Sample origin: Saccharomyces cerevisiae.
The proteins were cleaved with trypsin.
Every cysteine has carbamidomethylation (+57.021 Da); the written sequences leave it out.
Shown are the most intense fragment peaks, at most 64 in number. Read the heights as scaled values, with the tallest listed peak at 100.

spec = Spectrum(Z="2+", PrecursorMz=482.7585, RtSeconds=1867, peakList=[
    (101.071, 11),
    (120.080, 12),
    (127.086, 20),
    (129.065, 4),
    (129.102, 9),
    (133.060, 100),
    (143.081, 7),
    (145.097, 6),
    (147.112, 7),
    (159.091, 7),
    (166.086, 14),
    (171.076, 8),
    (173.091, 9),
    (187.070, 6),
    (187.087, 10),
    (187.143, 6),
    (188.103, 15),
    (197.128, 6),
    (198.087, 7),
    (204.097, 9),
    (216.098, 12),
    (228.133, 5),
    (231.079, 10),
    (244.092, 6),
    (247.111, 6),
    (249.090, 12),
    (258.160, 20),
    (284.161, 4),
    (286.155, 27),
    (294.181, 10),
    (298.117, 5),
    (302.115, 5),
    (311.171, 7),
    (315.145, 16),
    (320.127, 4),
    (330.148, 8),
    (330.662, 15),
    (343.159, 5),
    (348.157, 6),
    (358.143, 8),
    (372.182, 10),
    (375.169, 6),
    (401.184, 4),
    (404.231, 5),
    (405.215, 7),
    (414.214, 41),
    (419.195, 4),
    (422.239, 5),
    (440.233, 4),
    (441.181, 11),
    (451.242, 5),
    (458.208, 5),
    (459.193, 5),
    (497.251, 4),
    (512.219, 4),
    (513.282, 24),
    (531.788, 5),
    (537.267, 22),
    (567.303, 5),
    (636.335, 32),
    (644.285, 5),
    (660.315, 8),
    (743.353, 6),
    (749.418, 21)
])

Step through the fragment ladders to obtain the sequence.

A precursor at m/z 482.7585 with charge 2+ means a neutral mass of 963.502 Da.

Start at 19.018 (water plus a proton) and follow the y series from the C-terminus:
y1 147.112: +128.094 = K
y2 294.181: +147.069 = F
y3 422.239: +128.058 = Q
y4 537.267: +115.028 = D
y5 636.335: +99.068 = V
y6 749.418: +113.083 = L/I
Step from the last y ion to MH+: 215.09 = a gap (could be N + T, or Q + S, in either order)

The steps fix <215.09>LVDQFK, where a mass stands for residues that they leave open. Read L as L or I.

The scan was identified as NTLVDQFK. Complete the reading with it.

- NT: calculated 215.091, observed 215.09
The peptide's calculated mass is 963.503 Da.

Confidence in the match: very high
Peak labels: y1 (147.112); y2 (294.181); y3 (422.239); y4 (537.267); y5 (636.335); y6 (749.418); b2 (216.098); y1-H2O (129.102); y3-H2O (404.231); y3-NH3 (405.215); b2-H2O (198.087); b3-H2O (311.171); a2 (188.103); int VDQ (343.159); imm(Q) (101.071); imm(F) (120.080)